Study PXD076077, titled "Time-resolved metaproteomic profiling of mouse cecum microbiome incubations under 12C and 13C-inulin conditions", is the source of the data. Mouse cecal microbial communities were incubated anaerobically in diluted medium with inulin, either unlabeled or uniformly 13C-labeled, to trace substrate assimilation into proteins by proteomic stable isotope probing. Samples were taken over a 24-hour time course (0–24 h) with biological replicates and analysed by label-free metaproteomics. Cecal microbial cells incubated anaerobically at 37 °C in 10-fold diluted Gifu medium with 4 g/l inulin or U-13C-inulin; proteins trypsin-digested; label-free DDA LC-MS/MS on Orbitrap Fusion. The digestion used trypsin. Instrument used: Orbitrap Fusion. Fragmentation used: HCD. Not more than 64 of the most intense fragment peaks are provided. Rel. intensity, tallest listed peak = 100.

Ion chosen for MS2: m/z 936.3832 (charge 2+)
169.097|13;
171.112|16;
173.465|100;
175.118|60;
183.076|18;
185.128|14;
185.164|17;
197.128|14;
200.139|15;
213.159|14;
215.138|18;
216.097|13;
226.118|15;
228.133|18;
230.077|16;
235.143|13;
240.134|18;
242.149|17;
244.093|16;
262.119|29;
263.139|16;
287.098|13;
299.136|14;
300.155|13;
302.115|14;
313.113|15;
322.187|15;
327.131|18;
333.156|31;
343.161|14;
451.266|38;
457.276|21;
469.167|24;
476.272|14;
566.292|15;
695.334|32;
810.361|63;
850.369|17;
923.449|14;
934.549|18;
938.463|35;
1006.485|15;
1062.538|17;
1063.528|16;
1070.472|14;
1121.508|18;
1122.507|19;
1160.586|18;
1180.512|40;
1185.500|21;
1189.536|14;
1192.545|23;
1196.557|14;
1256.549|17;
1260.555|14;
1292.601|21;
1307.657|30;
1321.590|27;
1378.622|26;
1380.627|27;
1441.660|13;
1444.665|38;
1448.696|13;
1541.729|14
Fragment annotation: 175.118 is y1; 451.266 is y3; 566.292 is y4; 695.334 is y5; 810.361 is y6; 923.449 is y7; 1070.472 is y8; 1185.500 is y9; 1256.549 is y10; 1006.485 is y8-CH4SO; 1121.508 is y9-CH4SO; 1192.545 is y10-CH4SO; 1321.590 is y11-CH4SO; 183.076 is b2-H2O; 469.167 is b5-H2O; 287.098 is internal GND; 1122.507 is y9-CH4SO 13C
First choice: EAGNDEADM(+15.99)IDEDYLR
Assignment confidence: 70%
Alternative assignments: EAGNDEADM(+15.99)IDEDYIR (25%)